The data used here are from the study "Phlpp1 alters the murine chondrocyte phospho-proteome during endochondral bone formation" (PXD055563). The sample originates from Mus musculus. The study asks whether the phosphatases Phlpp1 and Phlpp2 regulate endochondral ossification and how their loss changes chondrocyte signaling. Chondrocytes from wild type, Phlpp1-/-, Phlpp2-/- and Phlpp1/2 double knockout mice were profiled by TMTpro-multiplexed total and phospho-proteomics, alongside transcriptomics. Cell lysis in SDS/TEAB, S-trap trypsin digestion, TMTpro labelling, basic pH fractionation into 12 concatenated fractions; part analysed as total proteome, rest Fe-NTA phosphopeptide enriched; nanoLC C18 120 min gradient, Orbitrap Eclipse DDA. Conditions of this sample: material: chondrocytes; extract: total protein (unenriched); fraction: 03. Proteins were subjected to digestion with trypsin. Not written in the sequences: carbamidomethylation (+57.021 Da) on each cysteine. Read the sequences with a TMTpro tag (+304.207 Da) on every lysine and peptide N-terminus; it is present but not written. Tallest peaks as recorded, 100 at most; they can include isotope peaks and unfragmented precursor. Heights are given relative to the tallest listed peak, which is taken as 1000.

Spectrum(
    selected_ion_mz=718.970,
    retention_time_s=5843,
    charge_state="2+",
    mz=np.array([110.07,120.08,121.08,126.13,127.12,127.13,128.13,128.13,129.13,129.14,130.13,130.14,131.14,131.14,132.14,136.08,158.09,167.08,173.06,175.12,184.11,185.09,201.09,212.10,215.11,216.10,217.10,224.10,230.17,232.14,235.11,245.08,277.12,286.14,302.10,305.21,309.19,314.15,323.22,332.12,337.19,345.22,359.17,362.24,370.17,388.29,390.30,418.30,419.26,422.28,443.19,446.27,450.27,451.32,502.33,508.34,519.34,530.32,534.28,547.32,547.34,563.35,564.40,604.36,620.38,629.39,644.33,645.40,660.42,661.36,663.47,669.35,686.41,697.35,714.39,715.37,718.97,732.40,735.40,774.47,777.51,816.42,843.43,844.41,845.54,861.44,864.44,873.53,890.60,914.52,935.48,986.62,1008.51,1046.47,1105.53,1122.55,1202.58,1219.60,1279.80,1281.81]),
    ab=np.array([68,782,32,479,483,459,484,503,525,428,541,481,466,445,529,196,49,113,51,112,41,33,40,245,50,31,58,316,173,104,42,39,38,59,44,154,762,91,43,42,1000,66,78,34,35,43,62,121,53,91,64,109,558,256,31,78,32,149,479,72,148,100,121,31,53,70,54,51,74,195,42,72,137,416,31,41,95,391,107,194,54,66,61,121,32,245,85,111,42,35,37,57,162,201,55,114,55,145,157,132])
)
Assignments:
  451.32 y1+ +K
  564.40 y2+ +L
  663.47 y3+ +V
  777.51 y4+ +N
  890.60 y5+ +I
  418.30 b1+ +L
  547.34 b2+ +E
  660.42 b3+ +I
  774.47 b4+ +N
  873.53 b5+ +V
  986.62 b6+ +L
  390.30 a1+
  519.34 a2+
  845.54 a5+
  718.97 p++
  305.21 cleaved tag
  126.13 reporter ion
  127.12 reporter ion
  127.13 reporter ion
  128.13 reporter ion
  128.13 reporter ion
  129.13 reporter ion
  129.14 reporter ion
  130.13 reporter ion
  130.14 reporter ion
  131.14 reporter ion
  131.14 reporter ion
  132.14 reporter ion
Possible peptides: {"LEINVLK": 0.90}
Modifications: only the fixed ones
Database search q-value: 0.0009
Protein: Dual specificity protein kinase CLK3 (Clk3, O35492)
Precursor neutral mass: 1435.925 Da
Stretches of unproven order: none